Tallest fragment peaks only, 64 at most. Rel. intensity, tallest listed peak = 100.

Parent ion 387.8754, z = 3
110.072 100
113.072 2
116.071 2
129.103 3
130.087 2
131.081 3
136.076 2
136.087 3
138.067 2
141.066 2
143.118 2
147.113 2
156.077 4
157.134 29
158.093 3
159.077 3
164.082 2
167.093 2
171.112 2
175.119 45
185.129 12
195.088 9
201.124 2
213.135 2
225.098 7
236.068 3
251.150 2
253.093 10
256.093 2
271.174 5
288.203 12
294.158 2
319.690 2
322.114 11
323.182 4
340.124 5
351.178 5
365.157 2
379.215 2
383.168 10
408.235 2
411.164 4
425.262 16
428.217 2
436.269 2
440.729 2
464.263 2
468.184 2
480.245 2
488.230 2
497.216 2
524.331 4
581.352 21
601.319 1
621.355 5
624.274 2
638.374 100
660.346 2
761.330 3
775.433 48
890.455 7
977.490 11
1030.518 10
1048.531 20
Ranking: {"ALSDLSEKGGGK": 0.90}
Modifications: none; Chemical formula: C48H84N14O19; Theoretical neutral mass: 1160.6037 Da; Matched intensity: 20%; Precursor neutral mass: 1160.604 Da
Peak identities:
y1-H2O	129.103
y1-NH3	130.087
y3++	131.081
y1	147.113
a2	157.134
b2	185.129
y8-H2O++	379.215
y10-H2O++	480.245
y8	775.433
y9	890.455
y10	977.490

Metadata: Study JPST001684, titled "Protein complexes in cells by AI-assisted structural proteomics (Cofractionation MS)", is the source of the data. Sample source (organism): Bacillus subtilis subsp. subtilis str. 168. Sample conditions: strain: 168. Digestion of the proteins employed trypsin. Analysis was carried out on Q Exactive.